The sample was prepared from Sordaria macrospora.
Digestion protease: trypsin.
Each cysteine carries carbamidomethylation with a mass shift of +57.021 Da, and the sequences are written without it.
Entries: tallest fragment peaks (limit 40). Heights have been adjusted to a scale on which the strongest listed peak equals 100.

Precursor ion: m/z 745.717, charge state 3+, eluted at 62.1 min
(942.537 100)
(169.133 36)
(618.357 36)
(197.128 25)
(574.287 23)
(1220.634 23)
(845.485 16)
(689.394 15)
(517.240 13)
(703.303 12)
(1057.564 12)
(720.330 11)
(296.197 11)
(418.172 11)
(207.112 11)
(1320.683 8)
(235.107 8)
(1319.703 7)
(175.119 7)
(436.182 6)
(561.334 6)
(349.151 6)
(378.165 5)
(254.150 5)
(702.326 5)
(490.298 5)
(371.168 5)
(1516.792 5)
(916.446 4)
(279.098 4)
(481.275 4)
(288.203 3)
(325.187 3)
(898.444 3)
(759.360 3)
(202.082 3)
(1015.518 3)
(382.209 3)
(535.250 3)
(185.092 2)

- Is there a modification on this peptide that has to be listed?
  No.

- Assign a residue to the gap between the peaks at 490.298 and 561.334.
  That is a gap of 71.036, so it matches alanine (A) (residue mass 71.037).

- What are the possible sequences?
  AYNSVGQPVVYDPVGAGATTLR
Confidence: near certain
Competing matches: none

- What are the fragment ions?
  169.133  internal-PV-CO
175.119  y1
197.128  internal-PV
202.082  internal-NS
207.112  a2
235.107  b2
254.150  internal-PVG
279.098  internal-YD
288.203  y2
296.197  internal-PVV
325.187  internal-QPV
349.151  b3
378.165  internal-VYD
382.209  internal-VGQP
418.172  b4-H2O
436.182  b4
490.298  y4
517.240  b5-H2O
535.250  b5
561.334  y5
574.287  internal-PVVYD
618.357  y6
689.394  y7
702.326  b7-H2O
703.303  b7-NH3
720.330  b7
845.485  y9
898.444  b9-H2O
916.446  b9
942.537  y10
1015.518  b10
1057.564  y11
1220.634  y12
1319.703  y13

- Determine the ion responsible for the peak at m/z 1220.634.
  Ion: y12. m/z: 1220.634. Corresponds to the last 12 residues (YDPVGAGATTLR), charge 1+.

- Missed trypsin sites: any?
  No.

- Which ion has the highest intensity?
  The ion observed at m/z 942.537 is y10. It represents the last 10 residues (PVGAGATTLR), charge 1+.

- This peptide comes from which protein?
  Thiamine phosphate synthase/TenI domain-containing protein (SMACR_02265, A0A8S8ZJF8), residues 324 to 345.